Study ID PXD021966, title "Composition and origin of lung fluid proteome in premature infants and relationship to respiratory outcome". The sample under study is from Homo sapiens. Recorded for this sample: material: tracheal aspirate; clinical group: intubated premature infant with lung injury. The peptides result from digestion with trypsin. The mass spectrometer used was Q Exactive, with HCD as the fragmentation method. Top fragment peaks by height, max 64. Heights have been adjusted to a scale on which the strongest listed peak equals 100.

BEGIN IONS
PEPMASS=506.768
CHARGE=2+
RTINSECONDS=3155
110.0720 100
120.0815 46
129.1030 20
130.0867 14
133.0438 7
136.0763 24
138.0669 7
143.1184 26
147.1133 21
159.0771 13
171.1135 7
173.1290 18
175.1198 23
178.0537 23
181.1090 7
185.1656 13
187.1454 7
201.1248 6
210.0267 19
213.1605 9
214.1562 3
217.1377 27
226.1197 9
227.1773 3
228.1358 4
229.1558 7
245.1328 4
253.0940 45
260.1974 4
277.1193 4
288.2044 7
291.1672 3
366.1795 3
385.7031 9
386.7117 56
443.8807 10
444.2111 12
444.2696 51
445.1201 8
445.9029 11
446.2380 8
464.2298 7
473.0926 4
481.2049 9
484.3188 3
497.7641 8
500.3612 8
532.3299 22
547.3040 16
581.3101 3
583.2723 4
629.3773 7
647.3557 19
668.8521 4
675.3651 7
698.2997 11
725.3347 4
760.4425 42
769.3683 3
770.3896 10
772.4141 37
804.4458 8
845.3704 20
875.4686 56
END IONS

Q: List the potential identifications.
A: HDLDMLLR
P(correct): 99%
Could also be: none in contention

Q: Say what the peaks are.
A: [(175.1198, "y1"), (288.2044, "y2"), (532.3299, "y4"), (647.3557, "y5"), (760.4425, "y6"), (875.4686, "y7"), (253.0940, "b2"), (366.1795, "b3"), (481.2049, "b4"), (725.3347, "b6"), (497.7641, "prec-H2O²⁺"), (110.0720, "Imm-H")]

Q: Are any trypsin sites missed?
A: None present.

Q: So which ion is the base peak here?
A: m/z 110.0720 is due to Imm-H, that is, the immonium ion of histidine.

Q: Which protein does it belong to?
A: Phospholipid transfer protein (PLTP, P55058), residues 297 to 304.